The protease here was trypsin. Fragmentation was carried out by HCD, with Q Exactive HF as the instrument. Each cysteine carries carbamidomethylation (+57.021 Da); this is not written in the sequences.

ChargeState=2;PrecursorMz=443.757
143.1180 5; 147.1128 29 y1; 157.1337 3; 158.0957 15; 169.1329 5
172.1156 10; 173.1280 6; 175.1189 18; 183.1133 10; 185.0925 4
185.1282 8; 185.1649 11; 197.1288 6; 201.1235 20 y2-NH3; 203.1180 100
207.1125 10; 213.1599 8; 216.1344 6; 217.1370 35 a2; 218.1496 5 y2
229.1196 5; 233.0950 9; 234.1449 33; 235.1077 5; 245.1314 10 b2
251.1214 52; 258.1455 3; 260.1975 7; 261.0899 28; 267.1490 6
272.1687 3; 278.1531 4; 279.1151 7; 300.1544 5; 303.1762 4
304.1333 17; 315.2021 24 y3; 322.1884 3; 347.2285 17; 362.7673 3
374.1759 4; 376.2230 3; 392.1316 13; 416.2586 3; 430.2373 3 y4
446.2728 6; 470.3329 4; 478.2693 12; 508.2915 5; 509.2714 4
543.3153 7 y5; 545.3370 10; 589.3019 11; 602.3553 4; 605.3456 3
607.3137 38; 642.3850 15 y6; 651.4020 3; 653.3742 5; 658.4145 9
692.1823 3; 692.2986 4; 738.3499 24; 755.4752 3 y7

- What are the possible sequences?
  MLVIDPAK (prob. 0.85); MLVLDPAK (prob. 0.15)
Looks chimeric with: FMEMLSK, charge 2, m/z 443.21; its peaks: y2 (234.14); b2 (279.12); y3 (347.23); y4 (478.27); y5 (607.31); y6 (738.35)